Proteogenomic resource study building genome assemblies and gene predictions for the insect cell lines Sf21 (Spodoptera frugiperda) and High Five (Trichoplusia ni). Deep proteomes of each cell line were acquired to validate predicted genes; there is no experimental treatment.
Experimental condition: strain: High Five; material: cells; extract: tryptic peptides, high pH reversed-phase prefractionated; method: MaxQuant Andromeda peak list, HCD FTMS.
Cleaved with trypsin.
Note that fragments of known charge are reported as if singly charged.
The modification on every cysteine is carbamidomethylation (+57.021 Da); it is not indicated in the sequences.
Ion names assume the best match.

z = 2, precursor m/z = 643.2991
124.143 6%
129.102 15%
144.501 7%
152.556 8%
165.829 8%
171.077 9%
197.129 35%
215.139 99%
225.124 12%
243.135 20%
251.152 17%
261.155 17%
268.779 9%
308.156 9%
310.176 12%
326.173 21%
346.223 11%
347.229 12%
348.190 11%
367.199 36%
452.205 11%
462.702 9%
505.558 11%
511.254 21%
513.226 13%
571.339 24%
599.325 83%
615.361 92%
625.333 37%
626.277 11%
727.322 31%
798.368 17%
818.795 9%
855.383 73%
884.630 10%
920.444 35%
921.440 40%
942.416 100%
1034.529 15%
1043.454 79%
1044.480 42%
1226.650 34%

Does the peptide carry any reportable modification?
No, nothing to report.

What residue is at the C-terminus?
K (lysine).

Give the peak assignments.
* 129.102 = y1-H2O
* 215.139 = a2
* 225.124 = b2-H2O
* 243.135 = b2
* 261.155 = y2
* 326.173 = b3-H2O
* 348.190 = y3
* 462.702 = y9-H2O++
* 511.254 = y4
* 513.226 = y10-H2O++
* 626.277 = y5
* 727.322 = y6
* 798.368 = y7
* 855.383 = y8
* 942.416 = y9
* 1043.454 = y10

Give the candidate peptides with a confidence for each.
ELTSGATDYSNK
Est. probability: 99%

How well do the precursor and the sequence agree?
m/z calculated: 643.2990. Resulting error: +0.2 ppm.

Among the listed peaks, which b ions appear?
b2.

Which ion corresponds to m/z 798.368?
The identity of the m/z 798.368 peak is y7: the last 7 residues (ATDYSNK), charge 1+.